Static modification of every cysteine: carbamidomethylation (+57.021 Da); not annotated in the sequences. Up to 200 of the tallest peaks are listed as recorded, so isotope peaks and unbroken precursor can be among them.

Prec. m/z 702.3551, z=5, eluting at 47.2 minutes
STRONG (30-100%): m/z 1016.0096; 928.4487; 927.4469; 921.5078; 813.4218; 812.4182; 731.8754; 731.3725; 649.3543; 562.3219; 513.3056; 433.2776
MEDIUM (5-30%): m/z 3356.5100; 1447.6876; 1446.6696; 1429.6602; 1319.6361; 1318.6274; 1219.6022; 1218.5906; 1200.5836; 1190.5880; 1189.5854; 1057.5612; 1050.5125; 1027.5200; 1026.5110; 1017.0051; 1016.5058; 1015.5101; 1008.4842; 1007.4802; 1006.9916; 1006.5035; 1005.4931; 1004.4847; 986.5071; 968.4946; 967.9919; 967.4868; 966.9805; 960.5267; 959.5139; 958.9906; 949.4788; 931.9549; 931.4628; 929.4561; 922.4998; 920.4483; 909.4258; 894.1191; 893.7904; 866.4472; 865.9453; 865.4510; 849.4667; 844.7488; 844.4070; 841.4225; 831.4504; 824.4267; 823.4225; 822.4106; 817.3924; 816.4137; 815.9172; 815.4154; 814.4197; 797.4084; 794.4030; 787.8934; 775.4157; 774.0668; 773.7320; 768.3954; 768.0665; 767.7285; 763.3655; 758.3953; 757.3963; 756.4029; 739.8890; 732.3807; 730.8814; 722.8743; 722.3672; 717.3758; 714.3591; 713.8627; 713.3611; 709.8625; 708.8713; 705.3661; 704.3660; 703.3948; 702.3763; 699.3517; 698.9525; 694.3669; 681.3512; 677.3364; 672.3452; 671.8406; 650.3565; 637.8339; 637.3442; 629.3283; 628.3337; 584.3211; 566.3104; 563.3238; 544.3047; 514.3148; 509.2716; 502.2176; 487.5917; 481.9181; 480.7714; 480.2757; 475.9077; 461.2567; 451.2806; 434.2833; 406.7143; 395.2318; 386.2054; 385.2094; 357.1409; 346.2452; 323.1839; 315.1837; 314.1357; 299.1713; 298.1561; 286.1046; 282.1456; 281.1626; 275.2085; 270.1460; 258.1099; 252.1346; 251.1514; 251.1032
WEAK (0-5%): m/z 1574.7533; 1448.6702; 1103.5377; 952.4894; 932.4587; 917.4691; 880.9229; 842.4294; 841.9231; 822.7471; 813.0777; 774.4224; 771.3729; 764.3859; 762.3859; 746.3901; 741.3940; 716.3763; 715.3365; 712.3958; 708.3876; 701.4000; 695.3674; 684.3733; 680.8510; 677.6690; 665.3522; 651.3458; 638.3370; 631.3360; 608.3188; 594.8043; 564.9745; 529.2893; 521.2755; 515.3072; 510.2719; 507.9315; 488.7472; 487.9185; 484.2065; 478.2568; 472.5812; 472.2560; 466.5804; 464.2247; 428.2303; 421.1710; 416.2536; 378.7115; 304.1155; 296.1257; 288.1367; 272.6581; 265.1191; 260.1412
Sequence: QGLLDKHGKPTDSTPATWKQEYVDYSESAKK 0.99
Chemical formula: C155H239N41O52
Calculated mass: 3506.7318 Da
Precursor error: +2.1 ppm
Explained intensity: 61%
Source protein: H/ACA ribonucleoprotein complex subunit DKC1 (DKC1, O60832)
Residues: 395-425
Protein's organism: Homo sapiens
Order not shown by the fragments: Q1-L3, L4-G8, P10-T14
Peak annotations: y2 at 275.2085; y3 at 346.2452; y4 at 433.2776; y5 at 562.3219; y6 at 649.3543; y7 at 812.4182; y7^2+ at 406.7143; y8 at 927.4469; y8^2+ at 464.2247; y9 at 1026.5110; y10 at 1189.5854; y11 at 1318.6274; y12 at 1446.6696; y13 at 1574.7533; y13^2+ at 787.8934; y14^2+ at 880.9229; y15^2+ at 931.4628; y16^2+ at 966.9805; y17^2+ at 1015.5101; y17^3+ at 677.3364; y22^3+ at 844.4070; b3 at 299.1713; b8 at 849.4667; b14^2+ at 739.8890; b18^2+ at 967.4868; b21^3+ at 773.7320; y4-NH3 at 416.2536; y5-H2O at 544.3047; y5-H2O^2+ at 272.6581; y6-H2O at 631.3360; y7-H2O at 794.4030; y8-H2O at 909.4258; y12-NH3 at 1429.6602; y12-NH3^2+ at 715.3365; y17-H2O^2+ at 1006.5035; y17-NH3^2+ at 1006.9916; b3-H2O at 281.1626; b3-NH3 at 282.1456; b4-NH3 at 395.2318; b5-H2O at 509.2716; b7-H2O at 774.4224; b7-NH3 at 775.4157; b8-H2O at 831.4504; b9-NH3 at 960.5267; b9-H2O^2+ at 480.2757; b9-NH3^2+ at 480.7714; b10-NH3^2+ at 529.2893; b12-NH3^2+ at 637.3442; b13-NH3^2+ at 680.8510; b14-H2O^2+ at 730.8814; b14-NH3^2+ at 731.3725; b17-H2O^2+ at 865.4510; b17-NH3^2+ at 865.9453; b18-NH3^2+ at 958.9906; precursor-NH3^5+ at 698.9525; int. YS at 251.1032; int. TPA-H2O at 252.1346; int. QE at 258.1099; int. TW-CO at 260.1412; int. TPA at 270.1460; int. TDS-H2O at 286.1046; int. TW at 288.1367; int. PTD-H2O at 296.1257; int. TDS at 304.1155; int. PTD at 314.1357; int. WK at 315.1837; int. KHG at 323.1839; int. KQE at 386.2054; int. QEY at 421.1710; int. KHGK at 451.2806; int. PTDST at 502.2176; int. PATWK at 584.3211; y4 13C at 434.2833; b5-H2O 13C at 510.2719; y5 13C at 563.3238; y6 13C at 650.3565; y17^3+ 13C at 677.6690; b14-NH3^2+ 13C at 731.8754; b14-NH3^2+ 13C2 at 732.3807; b21^3+ 13C at 774.0668; y7 13C at 813.4218; y7 13C2 at 814.4197; y22^3+ 13C at 844.7488; b17-NH3^2+ 13C at 866.4472; y8 13C at 928.4487; y8 13C2 at 929.4561; b18^2+ 13C at 967.9919; b18^2+ 13C2 at 968.4946; y17^2+ 13C at 1016.0096; y17^2+ 13C2 at 1016.5058; y17^2+ 13C3 at 1017.0051; y9 13C at 1027.5200; y10 13C at 1190.5880; y11 13C at 1319.6361

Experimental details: The biological source of the sample is Homo sapiens. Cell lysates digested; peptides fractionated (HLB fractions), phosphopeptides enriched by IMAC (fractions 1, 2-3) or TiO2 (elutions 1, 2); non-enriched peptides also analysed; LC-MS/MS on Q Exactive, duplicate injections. The sample: material: cultured colon cancer cells; method: Q Exactive LC-MS/MS. Enzyme used for proteolysis: trypsin. Fragmentation technique: HCD.